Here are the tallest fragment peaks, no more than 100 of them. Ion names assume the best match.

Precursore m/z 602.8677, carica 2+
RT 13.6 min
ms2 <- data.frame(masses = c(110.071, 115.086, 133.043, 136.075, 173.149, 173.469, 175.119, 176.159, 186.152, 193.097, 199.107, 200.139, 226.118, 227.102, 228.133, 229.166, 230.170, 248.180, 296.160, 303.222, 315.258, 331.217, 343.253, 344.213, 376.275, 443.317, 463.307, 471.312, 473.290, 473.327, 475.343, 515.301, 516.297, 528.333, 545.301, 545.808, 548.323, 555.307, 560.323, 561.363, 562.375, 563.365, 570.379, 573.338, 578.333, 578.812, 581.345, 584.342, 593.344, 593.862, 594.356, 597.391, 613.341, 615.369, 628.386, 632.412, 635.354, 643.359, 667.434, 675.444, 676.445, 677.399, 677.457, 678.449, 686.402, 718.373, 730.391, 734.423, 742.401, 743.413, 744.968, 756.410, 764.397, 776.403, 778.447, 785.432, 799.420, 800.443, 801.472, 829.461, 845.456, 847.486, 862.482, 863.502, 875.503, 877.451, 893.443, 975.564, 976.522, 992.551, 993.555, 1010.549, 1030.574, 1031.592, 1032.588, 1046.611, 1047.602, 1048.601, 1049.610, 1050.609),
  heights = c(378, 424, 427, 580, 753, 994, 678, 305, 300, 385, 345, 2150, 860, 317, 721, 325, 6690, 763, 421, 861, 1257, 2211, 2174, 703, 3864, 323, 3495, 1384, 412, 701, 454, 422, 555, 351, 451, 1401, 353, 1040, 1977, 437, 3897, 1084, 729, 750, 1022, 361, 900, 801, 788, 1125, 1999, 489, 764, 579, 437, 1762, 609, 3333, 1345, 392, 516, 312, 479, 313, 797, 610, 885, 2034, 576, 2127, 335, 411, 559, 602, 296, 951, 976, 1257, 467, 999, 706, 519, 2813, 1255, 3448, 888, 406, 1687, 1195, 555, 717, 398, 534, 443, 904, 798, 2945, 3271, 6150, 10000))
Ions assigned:
376.275: y1
475.343: y2
562.375: y3
677.399: y4
734.423: y5
862.482: y6
343.253: b1
471.312: b2
528.333: b3
643.359: b4
730.391: b5
829.461: b6
845.456: y6-NH3
315.258: a1
443.317: a2
615.369: a4
593.862: precursor-H2O++
594.356: precursor-NH3++
230.170: tag ion
Putative peptide: (+229.16)-LQGDSVK(+229.16)
Certainty: 0.99
PTMs: a TMT 6/10/11-plex tag on the N-terminus and a TMT 6/10/11-plex tag on K7
Chemical formula: C47[13C]8H95N11[15N]2O16
Calculated monoisotopic mass: 1203.7229 Da
Precursor mass error: -1.7 ppm
Intensity explained: 29%
Bonds covered: 6 of 6
Taxon: Chaetomium thermophilum
Observed mass: 1203.721 Da
Stretches of unproven order: none

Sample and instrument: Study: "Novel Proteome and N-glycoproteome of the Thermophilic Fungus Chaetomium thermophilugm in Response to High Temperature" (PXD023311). Source organism: Thermochaetoides thermophila. Conditions of this sample: strain: CGMCC 3.17990; material: mycelium; medium: CCM medium; time: 3 days growth; temperature: 30, 50 and 55 °C mixed in one TMT set; fraction: 2. Protease for the digest: trypsin. Instrument: Q Exactive Plus, HCD.